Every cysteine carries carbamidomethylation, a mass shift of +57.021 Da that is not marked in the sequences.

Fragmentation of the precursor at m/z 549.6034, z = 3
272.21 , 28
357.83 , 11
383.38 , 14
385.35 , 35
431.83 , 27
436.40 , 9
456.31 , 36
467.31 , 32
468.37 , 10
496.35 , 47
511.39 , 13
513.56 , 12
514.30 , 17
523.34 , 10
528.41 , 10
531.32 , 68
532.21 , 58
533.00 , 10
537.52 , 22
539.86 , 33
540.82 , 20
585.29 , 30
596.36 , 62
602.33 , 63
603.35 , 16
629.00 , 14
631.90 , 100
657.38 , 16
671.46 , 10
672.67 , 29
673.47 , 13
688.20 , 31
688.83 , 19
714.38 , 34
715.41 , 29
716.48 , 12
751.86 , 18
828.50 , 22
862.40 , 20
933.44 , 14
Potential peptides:
1. LAFCNANAAEEALPR - 90%
Precursor error: +0.1 ppm
Neutral mass: 1645.788 Da
Annotated peaks:
272.21 → y_2
357.83 → y_6^2
385.35 → y_3
431.83 → b_8^2
456.31 → y_4
467.31 → b_9^2
585.29 → y_5
596.36 → b_11^2
631.90 → b_12^2
688.20 → b_13^2
714.38 → y_6
862.40 → b_8
933.44 → b_9

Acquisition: Taxonomy: Magallana gigas. Sample conditions: material: gill mitochondria; extract: phosphoprotein-enriched mitochondrial proteins. Digestion was done with trypsin. Fragmentation | CID. Fragments were measured at unit resolution, so match them within 0.5 m/z.